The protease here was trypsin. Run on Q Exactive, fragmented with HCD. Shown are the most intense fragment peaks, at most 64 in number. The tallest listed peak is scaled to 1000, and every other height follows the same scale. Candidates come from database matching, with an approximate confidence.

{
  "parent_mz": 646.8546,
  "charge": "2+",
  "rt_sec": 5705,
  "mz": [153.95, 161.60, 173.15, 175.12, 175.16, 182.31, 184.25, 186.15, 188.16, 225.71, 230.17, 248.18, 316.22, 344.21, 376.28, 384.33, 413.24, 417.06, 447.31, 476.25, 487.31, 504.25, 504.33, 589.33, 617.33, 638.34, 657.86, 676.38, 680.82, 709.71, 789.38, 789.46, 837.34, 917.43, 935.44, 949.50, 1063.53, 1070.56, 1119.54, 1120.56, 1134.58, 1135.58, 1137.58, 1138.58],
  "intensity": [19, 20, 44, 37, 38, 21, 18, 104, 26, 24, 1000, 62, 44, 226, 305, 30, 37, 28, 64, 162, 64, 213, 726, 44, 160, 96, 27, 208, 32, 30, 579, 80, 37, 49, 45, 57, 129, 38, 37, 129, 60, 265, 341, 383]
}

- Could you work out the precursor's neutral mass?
  Taking the proton mass 1.00728 off the m/z and then multiplying by 2 gives 1291.695 Da.

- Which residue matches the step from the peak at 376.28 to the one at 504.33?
  A gap of 128.05 fits glutamine (Q), residue mass 128.06.

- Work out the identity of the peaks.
  376.28 is y1 +K[TMT6plex], 504.33 is y2 +Q, 676.38 is y4 +GD, 949.50 is y6 +C[Carbamidomethyl]L, 344.21 is b1 +[TMT6plex]-N, 504.25 is b2 +C[Carbamidomethyl], 617.33 is b3 +L, 789.38 is b5 +GD, 917.43 is b6 +Q, 487.31 is y2-NH3, 316.22 is a1, 476.25 is a2, 589.33 is a3, 638.34 is precursor-NH3(2+), 230.17 is tag ion

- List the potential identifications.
  1. [TMT6plex]-NC[Carbamidomethyl]LGDQK[TMT6plex] - confident

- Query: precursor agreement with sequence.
  Expected m/z 646.8553; deviation -1.1 ppm.

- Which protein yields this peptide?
  SWI/SNF-related matrix-associated actin-dependent regulator of chromatin subfamily A member 5 (SMARCA5, O60264), residues 373 to 379; number of other genes with the same peptide: 1.